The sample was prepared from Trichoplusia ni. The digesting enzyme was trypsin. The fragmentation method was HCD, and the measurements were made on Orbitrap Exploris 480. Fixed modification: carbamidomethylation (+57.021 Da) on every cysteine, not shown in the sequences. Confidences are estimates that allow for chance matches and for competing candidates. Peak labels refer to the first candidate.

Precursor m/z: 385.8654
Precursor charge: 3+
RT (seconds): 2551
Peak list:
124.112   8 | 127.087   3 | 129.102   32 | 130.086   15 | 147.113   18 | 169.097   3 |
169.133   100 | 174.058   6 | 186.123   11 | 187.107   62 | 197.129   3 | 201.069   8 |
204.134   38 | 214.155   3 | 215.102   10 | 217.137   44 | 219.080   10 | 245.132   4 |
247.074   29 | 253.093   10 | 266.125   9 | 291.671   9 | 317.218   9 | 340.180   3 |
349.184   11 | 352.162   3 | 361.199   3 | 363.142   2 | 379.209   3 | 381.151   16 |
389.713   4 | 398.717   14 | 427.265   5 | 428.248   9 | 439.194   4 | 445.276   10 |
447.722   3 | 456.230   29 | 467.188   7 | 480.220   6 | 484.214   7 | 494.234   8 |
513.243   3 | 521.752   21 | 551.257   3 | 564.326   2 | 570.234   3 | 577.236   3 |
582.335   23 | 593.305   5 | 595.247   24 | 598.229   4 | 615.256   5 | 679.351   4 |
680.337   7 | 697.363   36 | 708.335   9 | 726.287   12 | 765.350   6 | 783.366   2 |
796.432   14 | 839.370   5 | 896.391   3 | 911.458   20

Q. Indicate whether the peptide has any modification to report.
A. No, none to report.

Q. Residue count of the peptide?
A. Peptide length = 10 residues.

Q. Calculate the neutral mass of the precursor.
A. 1154.574 Da, from (m/z − 1.00728) × 3.

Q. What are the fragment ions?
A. 147.113 -> y1; 204.134 -> y2; 317.218 -> y3; 445.276 -> y4; 582.335 -> y5; 291.671 -> y5^2+; 697.363 -> y6; 349.184 -> y6^2+; 796.432 -> y7; 398.717 -> y7^2+; 911.458 -> y8; 456.230 -> y8^2+; 521.752 -> y9^2+; 245.132 -> b2; 839.370 -> b7; 129.102 -> y1-H2O; 130.086 -> y1-NH3; 186.123 -> y2-H2O; 187.107 -> y2-NH3; 427.265 -> y4-H2O; 428.248 -> y4-NH3; 679.351 -> y6-H2O; 680.337 -> y6-NH3; 340.180 -> y6-H2O^2+; 389.713 -> y7-H2O^2+; 447.722 -> y8-NH3^2+; 513.243 -> y9-NH3^2+; 217.137 -> a2; 215.102 -> int DV; 219.080 -> int MD-CO; 247.074 -> int MD; 253.093 -> int DH; 266.125 -> int HQ; 352.162 -> int VDH; 379.209 -> int HQI; 381.151 -> int DHQ; 467.188 -> int DVDH; 480.220 -> int VDHQ; 494.234 -> int DHQI

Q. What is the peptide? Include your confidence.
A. LMDVDHQIGK (prob. 0.99)

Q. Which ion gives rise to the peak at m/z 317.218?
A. Peak m/z 317.218 -> y3: the last 3 residues (IGK), charge 1+.

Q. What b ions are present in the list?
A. b2 and b7.

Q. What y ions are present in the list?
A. y1, y2, y3, y4, y5, y6, y7, y8 and y9.

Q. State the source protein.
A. T-complex protein 1 subunit epsilon (LOC113504153, A0A7E5WP28), residues 81 to 90.